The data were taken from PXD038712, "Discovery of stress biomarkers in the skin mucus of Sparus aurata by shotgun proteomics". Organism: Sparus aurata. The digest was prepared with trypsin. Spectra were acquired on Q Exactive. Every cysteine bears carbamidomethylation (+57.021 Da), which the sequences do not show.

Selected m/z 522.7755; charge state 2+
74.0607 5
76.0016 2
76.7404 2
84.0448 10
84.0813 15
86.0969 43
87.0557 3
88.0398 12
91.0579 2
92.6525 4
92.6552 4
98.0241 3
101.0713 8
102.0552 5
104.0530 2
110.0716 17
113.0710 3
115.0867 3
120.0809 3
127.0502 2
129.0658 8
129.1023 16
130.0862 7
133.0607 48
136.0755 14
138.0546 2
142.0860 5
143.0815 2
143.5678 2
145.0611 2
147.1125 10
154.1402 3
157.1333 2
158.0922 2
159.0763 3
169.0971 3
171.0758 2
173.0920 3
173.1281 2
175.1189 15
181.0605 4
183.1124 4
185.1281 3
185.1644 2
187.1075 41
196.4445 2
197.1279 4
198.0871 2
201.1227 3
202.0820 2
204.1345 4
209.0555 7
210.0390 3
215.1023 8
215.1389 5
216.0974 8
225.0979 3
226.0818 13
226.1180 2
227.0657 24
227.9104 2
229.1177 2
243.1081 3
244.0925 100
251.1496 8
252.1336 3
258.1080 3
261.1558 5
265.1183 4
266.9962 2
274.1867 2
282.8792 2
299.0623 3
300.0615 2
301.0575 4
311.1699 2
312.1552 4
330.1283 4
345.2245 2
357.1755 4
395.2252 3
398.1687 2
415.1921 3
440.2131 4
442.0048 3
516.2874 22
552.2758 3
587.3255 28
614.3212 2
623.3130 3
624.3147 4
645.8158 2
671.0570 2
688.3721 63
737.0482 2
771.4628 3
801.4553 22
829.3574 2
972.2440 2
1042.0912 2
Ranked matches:
1. DQITAGNAVR, confident
Modifications: none | Share of listed intensity explained: 53% | Bond coverage: 7 of 9 | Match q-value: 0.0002 | Protein match: PurE domain-containing protein (PAICS, A0A671TYT7) | Residues: 651-660 | Observed mass: 1043.536 Da | Order not fixed by the main ion series: D1-Q2, G6-N7
Fragment ions: 74.06 is Imm-T, 84.04 is Imm-Q-NH3, 86.10 is Imm-L/I, 87.06 is Imm-N, 88.04 is a1, 101.07 is Imm-Q, 129.07 is internal-AG, 158.09 is y1-NH3, 173.09 is internal-TA, 175.12 is y1, 197.13 is internal-IT-H2O, 215.14 is internal-IT, 216.10 is a2, 226.08 is b2-H2O, 227.07 is b2-NH3, 243.11 is internal-AGN, 244.09 is b2, 274.19 is y2, 345.22 is y3, 357.18 is b3, 440.21 is b4-H2O, 516.29 is y5, 587.33 is y6, 688.37 is y7, 801.46 is y8